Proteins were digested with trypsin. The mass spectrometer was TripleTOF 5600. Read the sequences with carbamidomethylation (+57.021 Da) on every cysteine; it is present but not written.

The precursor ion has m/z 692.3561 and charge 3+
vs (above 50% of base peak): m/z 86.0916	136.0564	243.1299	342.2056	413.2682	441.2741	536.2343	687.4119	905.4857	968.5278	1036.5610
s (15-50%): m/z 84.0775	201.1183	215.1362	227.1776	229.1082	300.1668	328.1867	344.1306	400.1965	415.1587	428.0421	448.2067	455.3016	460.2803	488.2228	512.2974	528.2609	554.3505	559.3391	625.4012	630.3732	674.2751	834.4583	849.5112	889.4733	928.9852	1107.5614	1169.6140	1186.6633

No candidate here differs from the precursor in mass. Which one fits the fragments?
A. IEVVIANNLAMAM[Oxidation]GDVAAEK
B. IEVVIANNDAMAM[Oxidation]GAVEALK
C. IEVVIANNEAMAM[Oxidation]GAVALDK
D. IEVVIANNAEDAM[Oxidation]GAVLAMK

Option: B; peptide: IEVVIANNDAMAM[Oxidation]GAVEALK. In terms of matched b and y ions, the counts are 5 for A, 11 for B, 5 for C and 5 for D.

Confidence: almost certain
Interpreted peaks: 215.14 [a2], 243.13 [b2], 328.19 [int(EVV)], 342.21 [b3], 415.16 [int(ANND)], 441.27 [b4], 460.28 [y4], 554.35 [b5], 559.34 [y5], 625.40 [b6], 630.37 [y6], 687.41 [y7], 834.46 [y8], 905.49 [y9], 968.53 [b9], 1107.56 [y11]